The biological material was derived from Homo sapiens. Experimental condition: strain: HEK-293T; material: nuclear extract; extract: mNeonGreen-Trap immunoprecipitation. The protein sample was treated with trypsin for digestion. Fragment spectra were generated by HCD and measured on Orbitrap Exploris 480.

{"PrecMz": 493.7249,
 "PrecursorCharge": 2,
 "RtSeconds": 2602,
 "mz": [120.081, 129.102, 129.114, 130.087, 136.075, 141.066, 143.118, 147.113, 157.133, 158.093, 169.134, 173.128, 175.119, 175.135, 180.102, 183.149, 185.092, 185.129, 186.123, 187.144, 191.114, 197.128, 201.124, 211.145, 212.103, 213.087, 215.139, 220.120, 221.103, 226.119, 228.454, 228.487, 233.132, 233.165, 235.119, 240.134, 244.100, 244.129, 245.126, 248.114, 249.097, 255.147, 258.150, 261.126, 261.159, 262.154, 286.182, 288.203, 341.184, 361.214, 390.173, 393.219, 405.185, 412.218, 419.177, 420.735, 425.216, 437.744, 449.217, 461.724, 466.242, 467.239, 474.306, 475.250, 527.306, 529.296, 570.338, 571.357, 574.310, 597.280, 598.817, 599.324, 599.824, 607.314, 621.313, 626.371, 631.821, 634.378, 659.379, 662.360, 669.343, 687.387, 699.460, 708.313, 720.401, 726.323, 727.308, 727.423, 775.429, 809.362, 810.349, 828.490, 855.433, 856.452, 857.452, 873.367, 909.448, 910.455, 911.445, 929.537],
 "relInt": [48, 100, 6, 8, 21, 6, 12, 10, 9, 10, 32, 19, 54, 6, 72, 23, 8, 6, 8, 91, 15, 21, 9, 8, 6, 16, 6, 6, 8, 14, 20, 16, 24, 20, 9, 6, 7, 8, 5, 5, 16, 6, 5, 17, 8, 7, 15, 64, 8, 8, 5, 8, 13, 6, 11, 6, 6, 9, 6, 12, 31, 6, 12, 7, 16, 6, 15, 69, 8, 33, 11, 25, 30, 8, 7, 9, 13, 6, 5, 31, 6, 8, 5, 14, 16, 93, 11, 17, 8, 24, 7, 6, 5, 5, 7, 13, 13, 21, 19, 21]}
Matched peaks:
y1	175.119
y2	262.154
y4	466.242
y5	597.280
y6	726.323
y7	873.367
b2	261.126
b3	390.173
y1-NH3	158.093
y2-NH3	245.126
y4-NH3	449.217
y6-H2O	708.313
y7-CH4SO	809.362
b2-CH4SO	197.128
a2	233.132
prec-CH4SO^2+	461.724
imm. F	120.081
imm. R	129.114
Leading candidate: LM[Oxidation]EMGFSR (99%)
Elemental formula: C41H67N11O13S2 | Precursor error: -0.9 ppm | Residues whose order the peaks leave open: G5-F6